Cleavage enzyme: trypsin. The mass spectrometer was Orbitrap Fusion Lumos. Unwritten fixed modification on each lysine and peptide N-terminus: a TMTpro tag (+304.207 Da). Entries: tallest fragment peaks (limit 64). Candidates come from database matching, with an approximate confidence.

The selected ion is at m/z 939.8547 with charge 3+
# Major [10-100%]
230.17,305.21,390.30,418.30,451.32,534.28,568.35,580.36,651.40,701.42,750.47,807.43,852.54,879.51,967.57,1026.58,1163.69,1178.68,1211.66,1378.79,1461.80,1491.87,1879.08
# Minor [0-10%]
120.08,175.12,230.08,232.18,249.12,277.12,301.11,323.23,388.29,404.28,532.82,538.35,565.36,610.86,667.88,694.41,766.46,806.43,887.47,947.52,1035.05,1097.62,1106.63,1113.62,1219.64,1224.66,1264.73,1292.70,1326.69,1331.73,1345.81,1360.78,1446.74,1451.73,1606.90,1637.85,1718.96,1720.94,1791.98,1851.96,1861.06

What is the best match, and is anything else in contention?
KDDPVTNLN[+0.9840]NAFEVAEK, probability 0.98

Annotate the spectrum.
imm F: 120.08
internal N[+0.9840]N: 230.08
internal FE-CO: 249.12
internal FE: 277.12
internal N[+0.9840]NA: 301.11
cleaved tag: 305.21
y1: 451.32
b4^2: 532.82
y2: 580.36
y3: 651.40
y4: 750.47
b2: 852.54
y5: 879.51
b3: 967.57
y6: 1026.58
y7: 1097.62
b5: 1163.69
y8: 1211.66
b6: 1264.73
y9: 1326.69
b7-H2O: 1360.78
b7: 1378.79
b8: 1491.87
b9: 1606.90
b10: 1720.94
b11: 1791.98